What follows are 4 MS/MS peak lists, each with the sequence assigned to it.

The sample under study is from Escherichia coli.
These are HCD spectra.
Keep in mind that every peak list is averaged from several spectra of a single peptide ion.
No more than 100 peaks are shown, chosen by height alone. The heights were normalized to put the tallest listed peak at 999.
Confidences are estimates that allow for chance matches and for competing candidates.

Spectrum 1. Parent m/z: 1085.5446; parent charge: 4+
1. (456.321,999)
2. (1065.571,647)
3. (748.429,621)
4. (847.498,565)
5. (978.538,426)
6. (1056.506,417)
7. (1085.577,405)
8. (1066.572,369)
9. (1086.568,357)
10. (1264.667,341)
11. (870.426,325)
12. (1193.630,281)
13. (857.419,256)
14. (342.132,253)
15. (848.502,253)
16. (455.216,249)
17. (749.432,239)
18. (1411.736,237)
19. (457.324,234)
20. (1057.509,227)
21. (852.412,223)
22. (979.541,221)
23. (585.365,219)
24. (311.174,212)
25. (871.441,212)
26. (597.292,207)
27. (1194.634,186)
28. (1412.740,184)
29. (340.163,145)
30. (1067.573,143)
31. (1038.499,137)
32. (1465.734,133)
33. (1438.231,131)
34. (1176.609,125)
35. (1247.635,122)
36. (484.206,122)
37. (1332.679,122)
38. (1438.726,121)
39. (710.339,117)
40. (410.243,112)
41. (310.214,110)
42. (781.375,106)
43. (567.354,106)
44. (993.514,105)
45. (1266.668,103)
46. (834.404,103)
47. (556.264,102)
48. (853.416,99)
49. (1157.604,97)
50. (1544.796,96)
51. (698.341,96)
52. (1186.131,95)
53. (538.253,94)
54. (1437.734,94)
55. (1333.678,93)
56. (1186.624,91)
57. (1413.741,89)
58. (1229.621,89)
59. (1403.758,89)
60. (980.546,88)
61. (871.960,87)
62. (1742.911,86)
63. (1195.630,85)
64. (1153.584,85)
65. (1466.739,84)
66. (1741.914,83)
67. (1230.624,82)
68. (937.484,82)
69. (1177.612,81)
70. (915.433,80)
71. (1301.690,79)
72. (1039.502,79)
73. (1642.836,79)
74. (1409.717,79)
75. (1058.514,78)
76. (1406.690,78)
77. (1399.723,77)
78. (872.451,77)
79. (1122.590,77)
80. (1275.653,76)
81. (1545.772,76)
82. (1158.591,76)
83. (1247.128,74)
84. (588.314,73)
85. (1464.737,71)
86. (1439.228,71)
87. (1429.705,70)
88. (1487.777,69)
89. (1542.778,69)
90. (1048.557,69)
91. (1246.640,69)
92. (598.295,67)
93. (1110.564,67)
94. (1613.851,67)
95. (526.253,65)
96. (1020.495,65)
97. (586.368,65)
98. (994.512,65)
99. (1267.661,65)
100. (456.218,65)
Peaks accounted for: 456.32 y4; 585.37 y5; 748.43 y6; 847.50 y7; 978.54 y8; 1065.57 y9; 1193.63 y10; 1264.67 y11; 1411.74 y12; 1542.78 y13; 1437.73 y25 2+; 484.21 b5; 597.29 b6; 698.34 b7; 870.43 b9; 1056.51 b10; 1465.73 b14; 1229.62 b23 2+; 1464.74 b27 2+; 567.35 y5-H2O; 1176.61 y10-NH3; 588.31 y10-H2O 2+; 781.38 b8-H2O; 852.41 b9-H2O; 1038.50 b10-H2O; 456.22 a5; 310.21 PLV internal; 311.17 PVN internal; 340.16 PNQ internal; 342.13 PDE internal; 410.24 PVNV internal; 455.22 PDEI internal; 556.26 PDEIT internal; 457.32 y4 isotope; 586.37 y5 isotope; 598.30 b6 isotope; 749.43 y6 isotope; 848.50 y7 isotope; 853.42 b9-H2O isotope; 871.44 b9 isotope; 872.45 b9 2nd isotope; 979.54 y8 isotope; 980.55 y8 2nd isotope; 1039.50 b10-H2O isotope; 1057.51 b10 isotope; 1058.51 b10 2nd isotope; 1066.57 y9 isotope; 1067.57 y9 2nd isotope; 1177.61 y10-NH3 isotope; 1194.63 y10 isotope; 1195.63 y10 2nd isotope; 1412.74 y12 isotope; 1413.74 y12 2nd isotope; 1438.23 y25 2+ isotope; 1438.73 y25 2+ 2nd isotope; 1439.23 y25 2+ 3rd isotope; 1466.74 b14 isotope
Hits:
1. AAPDEITTAWPVNVGPLNPHLYTPNQMFAQSMVYEPLVK: confident
Chemical formula: C199H300N48O57S2

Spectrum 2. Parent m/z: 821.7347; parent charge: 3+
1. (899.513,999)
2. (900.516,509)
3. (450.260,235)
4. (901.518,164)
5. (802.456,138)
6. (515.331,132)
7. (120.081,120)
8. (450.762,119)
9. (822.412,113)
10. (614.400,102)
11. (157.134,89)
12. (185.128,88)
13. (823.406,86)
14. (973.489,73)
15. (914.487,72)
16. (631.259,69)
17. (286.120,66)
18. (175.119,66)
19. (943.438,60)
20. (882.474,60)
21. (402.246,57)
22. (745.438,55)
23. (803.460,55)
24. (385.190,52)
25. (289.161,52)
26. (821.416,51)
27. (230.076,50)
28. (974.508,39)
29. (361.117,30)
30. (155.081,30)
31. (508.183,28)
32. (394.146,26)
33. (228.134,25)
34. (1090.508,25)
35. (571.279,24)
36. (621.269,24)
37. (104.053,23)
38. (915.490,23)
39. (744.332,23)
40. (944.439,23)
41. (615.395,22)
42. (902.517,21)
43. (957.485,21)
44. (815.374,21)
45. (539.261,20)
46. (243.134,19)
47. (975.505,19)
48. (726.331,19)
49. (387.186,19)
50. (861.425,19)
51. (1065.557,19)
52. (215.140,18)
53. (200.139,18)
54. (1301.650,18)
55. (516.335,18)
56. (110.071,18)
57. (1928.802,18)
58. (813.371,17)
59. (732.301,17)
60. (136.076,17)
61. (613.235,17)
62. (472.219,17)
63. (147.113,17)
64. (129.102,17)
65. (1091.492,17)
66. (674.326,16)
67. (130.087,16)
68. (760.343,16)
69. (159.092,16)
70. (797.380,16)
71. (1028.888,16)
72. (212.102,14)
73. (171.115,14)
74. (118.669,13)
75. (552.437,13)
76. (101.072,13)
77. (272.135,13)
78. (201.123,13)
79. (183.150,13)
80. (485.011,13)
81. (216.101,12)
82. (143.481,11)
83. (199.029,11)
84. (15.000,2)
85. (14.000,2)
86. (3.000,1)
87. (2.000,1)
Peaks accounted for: 175.12 y1; 289.16 y2; 402.25 y3; 515.33 y4; 614.40 y5; 745.44 y6; 802.46 y7; 899.51 y8; 450.26 y8 2+; 185.13 b2; 387.19 b4; 631.26 b6; 744.33 b7; 815.37 b8; 943.44 b9; 1090.51 b10; 272.14 y2-NH3; 882.47 y8-NH3; 613.24 b6-H2O; 726.33 b7-H2O; 797.38 b8-H2O; 157.13 a2; 155.08 PG internal; 200.14 IN-CO internal; 201.12 LS internal; 215.14 EL-CO internal; 228.13 IN internal; 243.13 EL internal; 286.12 PGM internal; 385.19 PGMV internal; 394.15 FMD internal; 101.07 Q immonium; 104.05 M immonium; 120.08 F immonium; 450.76 y8 2+ isotope; 516.34 y4 isotope; 615.40 y5 isotope; 803.46 y7 isotope; 900.52 y8 isotope; 901.52 y8 2nd isotope; 902.52 y8 3rd isotope; 944.44 b9 isotope
Hits:
1. ALSDDELAQFMDN(+0.98)IPGMVLINR: confident
Chemical formula: C106H171N27O36S2

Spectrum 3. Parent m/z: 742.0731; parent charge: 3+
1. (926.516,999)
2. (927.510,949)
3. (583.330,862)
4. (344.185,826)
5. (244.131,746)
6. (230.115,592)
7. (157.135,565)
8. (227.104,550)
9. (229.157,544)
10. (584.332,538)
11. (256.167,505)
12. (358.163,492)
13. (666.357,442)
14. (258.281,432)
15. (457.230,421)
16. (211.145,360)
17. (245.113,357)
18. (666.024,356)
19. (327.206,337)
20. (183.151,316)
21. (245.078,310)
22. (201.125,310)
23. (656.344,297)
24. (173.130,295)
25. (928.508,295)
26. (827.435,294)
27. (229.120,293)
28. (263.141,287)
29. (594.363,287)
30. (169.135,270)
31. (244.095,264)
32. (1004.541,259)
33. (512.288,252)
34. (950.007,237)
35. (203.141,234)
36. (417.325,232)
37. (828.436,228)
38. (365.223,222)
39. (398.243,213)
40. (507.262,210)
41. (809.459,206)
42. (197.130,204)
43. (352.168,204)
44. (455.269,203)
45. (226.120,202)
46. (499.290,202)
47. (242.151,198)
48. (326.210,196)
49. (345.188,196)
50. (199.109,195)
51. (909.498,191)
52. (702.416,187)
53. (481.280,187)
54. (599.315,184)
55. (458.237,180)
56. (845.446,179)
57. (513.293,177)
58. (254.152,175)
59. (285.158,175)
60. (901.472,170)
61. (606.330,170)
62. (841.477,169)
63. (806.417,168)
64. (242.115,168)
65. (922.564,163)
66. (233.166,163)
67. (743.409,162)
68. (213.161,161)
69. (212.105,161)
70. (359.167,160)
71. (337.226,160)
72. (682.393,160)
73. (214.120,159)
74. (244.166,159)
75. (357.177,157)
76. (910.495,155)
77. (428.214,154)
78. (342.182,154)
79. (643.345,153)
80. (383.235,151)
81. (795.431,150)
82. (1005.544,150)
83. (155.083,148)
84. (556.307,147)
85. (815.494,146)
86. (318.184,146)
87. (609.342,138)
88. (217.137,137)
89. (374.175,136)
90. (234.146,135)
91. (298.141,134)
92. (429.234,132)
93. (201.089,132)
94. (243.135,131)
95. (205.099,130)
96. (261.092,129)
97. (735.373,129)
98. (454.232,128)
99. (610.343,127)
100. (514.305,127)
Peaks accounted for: 203.14 y2; 795.43 y8; 256.17 b3; 327.21 b4; 398.24 b5; 499.29 b6; 926.52 b10; 242.15 y3-H2O; 481.28 b6-H2O; 594.36 b7-H2O; 909.50 b10-NH3; 157.14 a2; 910.50 b10-NH3 isotope; 927.51 b10 isotope; 928.51 b10 2nd isotope
Hits:
1. ALAAATLSNLMSATIAGFFIGLA: fairly confident
Chemical formula: C102H166N24O29S

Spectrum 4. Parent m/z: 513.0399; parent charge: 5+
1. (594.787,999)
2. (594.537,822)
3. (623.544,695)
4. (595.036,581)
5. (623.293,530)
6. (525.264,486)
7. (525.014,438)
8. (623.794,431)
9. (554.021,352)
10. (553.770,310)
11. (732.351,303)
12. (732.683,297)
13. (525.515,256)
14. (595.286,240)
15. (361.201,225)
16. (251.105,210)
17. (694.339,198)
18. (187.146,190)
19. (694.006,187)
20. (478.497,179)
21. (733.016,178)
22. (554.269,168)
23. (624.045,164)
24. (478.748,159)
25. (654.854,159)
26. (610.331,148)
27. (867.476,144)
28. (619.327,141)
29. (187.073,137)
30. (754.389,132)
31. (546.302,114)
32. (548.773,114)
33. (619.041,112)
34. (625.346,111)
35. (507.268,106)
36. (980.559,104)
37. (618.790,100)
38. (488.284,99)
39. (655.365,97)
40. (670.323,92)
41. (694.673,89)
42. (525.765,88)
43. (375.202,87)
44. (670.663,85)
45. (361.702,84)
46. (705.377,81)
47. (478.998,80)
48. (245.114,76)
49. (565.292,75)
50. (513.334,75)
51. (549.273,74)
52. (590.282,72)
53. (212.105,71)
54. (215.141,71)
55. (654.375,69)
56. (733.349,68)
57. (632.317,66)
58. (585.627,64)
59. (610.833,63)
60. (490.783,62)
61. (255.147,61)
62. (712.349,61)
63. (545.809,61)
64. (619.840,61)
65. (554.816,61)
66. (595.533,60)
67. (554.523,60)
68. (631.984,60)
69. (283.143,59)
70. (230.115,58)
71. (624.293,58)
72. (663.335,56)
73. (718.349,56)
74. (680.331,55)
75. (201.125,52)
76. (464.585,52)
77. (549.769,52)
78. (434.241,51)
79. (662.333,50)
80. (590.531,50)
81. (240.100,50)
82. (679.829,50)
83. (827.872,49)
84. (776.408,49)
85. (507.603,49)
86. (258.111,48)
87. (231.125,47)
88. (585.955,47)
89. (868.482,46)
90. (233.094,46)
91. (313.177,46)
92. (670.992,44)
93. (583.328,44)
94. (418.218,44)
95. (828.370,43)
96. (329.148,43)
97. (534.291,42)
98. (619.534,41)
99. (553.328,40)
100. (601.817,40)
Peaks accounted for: 418.22 y3; 565.29 y4; 361.20 y5 2+; 548.77 y8 2+; 585.63 y13 3+; 187.07 b2; 712.35 y11-NH3 2+; 361.70 y5 2+ isotope; 549.27 y8 2+ isotope; 549.77 y8 2+ 2nd isotope; 585.96 y13 3+ isotope
Hits:
1. ADYDADRWQSTRPYDRFWGR: fairly confident
Chemical formula: C114H157N35O34